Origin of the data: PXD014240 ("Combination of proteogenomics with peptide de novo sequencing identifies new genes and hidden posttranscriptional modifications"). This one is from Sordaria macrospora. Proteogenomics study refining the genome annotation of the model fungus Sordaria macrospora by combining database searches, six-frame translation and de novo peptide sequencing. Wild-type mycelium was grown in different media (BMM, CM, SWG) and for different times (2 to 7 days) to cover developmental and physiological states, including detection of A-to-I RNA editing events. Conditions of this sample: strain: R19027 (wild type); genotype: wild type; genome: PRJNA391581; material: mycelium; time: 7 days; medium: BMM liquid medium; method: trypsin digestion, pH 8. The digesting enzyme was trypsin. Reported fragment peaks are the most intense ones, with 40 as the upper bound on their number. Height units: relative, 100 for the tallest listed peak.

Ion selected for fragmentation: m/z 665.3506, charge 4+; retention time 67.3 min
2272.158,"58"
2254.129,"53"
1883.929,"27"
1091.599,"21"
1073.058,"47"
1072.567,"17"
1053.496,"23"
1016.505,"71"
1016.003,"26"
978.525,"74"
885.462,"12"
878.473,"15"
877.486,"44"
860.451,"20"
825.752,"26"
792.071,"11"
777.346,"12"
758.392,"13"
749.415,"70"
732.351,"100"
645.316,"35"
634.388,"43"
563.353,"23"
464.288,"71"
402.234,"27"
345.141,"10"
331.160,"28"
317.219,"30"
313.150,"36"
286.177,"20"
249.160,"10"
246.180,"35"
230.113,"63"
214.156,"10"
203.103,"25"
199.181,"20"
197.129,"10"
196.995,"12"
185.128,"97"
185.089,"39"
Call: ALTTQIFDDRDKYLTQDAVFAVK
Chance of being right: 0.99
Other contenders: nothing close
Calculated mass: 2657.3701 Da; Precursor mass error: +1.2 ppm; Explained intensity: 64%; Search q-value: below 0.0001; Taxon: Sordaria macrospora
Ions assigned: 185.13 (b2), 203.10 (internal-TT), 230.11 (internal-TQ), 246.18 (y2), 286.18 (b3), 313.15 (internal-TTQ-H2O), 317.22 (y3), 331.16 (internal-TTQ), 345.14 (internal-TQD), 464.29 (y4), 563.35 (y5), 634.39 (y6), 749.42 (y7), 860.45 (y8-NH3), 877.49 (y8), 978.53 (y9), 1016.00 (y17^2+), 1072.57 (y18^2+), 1091.60 (y10), 1883.93 (y16), 2254.13 (y19-H2O), 2272.16 (y19)